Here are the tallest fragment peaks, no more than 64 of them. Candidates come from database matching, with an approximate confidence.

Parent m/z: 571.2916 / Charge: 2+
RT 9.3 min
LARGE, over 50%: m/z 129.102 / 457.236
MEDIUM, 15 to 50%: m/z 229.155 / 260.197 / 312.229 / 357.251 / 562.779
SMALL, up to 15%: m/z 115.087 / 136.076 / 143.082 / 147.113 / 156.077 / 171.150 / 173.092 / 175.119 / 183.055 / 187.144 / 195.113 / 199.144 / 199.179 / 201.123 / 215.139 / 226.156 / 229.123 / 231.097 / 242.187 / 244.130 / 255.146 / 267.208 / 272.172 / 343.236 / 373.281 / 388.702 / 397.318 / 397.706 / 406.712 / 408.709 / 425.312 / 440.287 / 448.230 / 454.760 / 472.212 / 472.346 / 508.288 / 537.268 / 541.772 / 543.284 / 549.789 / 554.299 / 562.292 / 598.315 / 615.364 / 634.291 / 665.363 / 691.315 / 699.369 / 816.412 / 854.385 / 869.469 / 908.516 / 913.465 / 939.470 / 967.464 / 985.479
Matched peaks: 136.076 [imm Y], 175.119 [y1], 508.288 [y4], 562.292 [parent-H2O^2], 562.779 [parent-NH3^2], 634.291 [b5], 691.315 [b6], 854.385 [b7], 939.470 [a8], 967.464 [b8], 985.479 [y8]
Candidate: RGYQEGYLR
P(correct): 90%
Modifications: none
Monoisotopic mass: 1140.5676 Da
Mass error: +0.9 ppm
Share of listed intensity explained: 10%
Cleavages seen: 5 of 8
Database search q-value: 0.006
Protein match: Fumarate hydratase subunit alpha (SAMN02745219_00424, A0A1M6BKT2)
Position in protein: 99-107
Measured neutral mass: 1140.569 Da
Order not fixed by the main ion series: G2-E5

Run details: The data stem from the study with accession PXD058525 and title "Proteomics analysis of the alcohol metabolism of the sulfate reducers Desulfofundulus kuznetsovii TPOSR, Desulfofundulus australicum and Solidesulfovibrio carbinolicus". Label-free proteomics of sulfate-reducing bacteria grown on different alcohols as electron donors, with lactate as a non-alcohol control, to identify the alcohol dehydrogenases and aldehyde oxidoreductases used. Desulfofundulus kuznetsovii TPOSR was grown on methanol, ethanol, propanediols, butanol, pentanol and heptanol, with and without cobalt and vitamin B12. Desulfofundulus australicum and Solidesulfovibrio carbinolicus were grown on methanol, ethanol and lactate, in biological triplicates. Sample conditions: organism: Desulfofundulus kuznetsovii; strain: TPOSR; material: cells; genotype: wild type; treatment: electron donor: lactate (control); dose: 20 mM; time: mid-exponential phase; setting: 55 °C. Proteolytic enzyme: trypsin. The fragmentation method was HCD, and the measurements were made on Orbitrap Exploris 480.